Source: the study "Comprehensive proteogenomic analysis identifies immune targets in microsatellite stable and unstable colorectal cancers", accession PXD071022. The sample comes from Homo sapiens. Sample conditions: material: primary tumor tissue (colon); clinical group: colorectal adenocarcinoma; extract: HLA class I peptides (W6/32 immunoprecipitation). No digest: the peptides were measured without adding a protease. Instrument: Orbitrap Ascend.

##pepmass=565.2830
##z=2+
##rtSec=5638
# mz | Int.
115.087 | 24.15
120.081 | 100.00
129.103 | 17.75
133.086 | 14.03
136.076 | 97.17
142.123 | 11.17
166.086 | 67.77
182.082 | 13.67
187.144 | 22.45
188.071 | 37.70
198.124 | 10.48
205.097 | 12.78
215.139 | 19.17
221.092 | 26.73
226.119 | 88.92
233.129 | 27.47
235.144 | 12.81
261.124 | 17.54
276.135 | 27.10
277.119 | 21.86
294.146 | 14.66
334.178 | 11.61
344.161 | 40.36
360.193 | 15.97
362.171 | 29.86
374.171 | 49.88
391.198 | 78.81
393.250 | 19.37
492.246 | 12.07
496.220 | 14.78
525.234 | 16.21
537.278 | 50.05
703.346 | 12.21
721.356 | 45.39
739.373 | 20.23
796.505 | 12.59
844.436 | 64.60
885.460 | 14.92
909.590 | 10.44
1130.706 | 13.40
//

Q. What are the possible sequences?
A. ITYPYTPQF
Confidence: almost certain, 99%

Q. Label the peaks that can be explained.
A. 120.081 (immonium F); 136.076 (immonium Y); 226.119 (internal PQ); 391.198 (y3); 166.086 (y1); 374.171 (y3-NH3); 721.356 (b6-H2O); 344.161 (internal TYP-H2O); 362.171 (internal TYP); 233.129 (internal YP-CO); 276.135 (y2-H2O); 187.144 (a2); 277.119 (y2-NH3); 739.373 (b6); 215.139 (b2); 261.124 (internal YP); 525.234 (internal TYPY); 360.193 (b3-H2O); 294.146 (y2); 492.246 (y4); 198.124 (internal PQ-CO)

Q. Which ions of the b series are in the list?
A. b2 and b6.